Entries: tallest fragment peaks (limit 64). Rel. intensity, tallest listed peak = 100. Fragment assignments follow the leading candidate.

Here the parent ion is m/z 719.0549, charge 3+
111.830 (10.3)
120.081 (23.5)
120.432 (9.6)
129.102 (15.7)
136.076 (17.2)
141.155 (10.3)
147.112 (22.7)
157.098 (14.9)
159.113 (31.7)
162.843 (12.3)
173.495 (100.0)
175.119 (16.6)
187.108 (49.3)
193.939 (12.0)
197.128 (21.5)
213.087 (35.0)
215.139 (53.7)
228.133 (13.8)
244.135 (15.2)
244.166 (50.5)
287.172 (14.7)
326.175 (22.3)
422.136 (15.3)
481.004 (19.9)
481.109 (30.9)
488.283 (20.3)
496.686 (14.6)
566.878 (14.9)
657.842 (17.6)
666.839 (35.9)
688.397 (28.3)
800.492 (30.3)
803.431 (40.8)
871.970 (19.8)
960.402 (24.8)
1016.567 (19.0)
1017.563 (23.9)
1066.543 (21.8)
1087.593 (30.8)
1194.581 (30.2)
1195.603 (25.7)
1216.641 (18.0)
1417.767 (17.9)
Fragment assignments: y1 147.11; y2 244.17; y7 800.49; y9 1016.57; y10 1087.59; y11 1216.64; b2 187.11; y1-H2O 129.10; a2 159.11; internal VGA 228.13; y9 isotope 1017.56
Shortlist:
* VSVGAPDLSLEASEGSIK[Carboxymethyl]LPK [less likely]

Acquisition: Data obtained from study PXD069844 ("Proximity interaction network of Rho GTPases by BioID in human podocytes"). Derived from Homo sapiens. Doxycycline-induced BirA-Rho GTPase, 50 uM biotin 16 h, RIPA lysis, streptavidin pulldown, gel stacking band, trypsin digestion, nanoLC 3 h gradient, Orbitrap Fusion HCD, Mascot search. Recorded for this sample: material: immortalized podocytes, streptavidin pulldown. Peptides were generated by digestion with trypsin. Note that the instrument was Orbitrap Fusion.